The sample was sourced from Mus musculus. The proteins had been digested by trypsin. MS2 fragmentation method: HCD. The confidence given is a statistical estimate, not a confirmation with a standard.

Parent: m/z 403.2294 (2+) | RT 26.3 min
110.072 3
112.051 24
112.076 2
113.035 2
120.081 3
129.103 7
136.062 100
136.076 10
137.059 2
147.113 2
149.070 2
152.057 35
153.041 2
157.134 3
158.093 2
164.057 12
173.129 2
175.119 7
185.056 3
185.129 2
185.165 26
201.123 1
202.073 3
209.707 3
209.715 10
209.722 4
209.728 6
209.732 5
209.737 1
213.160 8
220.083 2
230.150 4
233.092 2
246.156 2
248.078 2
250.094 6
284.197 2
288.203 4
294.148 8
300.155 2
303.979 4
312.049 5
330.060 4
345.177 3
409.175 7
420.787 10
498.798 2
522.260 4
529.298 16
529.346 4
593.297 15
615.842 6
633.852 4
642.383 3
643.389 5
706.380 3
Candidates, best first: {"VLAIDM(ox)K": 0.99}
Mods: oxidation on M6 | Elemental formula: C35H64N8O11S | Monoisotopic mass: 804.4415 Da | Precursor mass error: +3.4 ppm | Share of listed intensity explained: 25% | Bonds covered: 6 of 6 | Protein match: Bifunctional epoxide hydrolase 2 (Ephx2, P34914) | Order taken from the database: none
Peak annotations: 129.103 = y1-H2O, 147.113 = y1, 185.165 = a2, 213.160 = b2, 230.150 = y2-CH4SO, 284.197 = b3, 294.148 = y2, 345.177 = y6-NH3++, 409.175 = y3, 522.260 = y4, 529.298 = y5-CH4SO, 593.297 = y5, 642.383 = y6-CH4SO, 706.380 = y6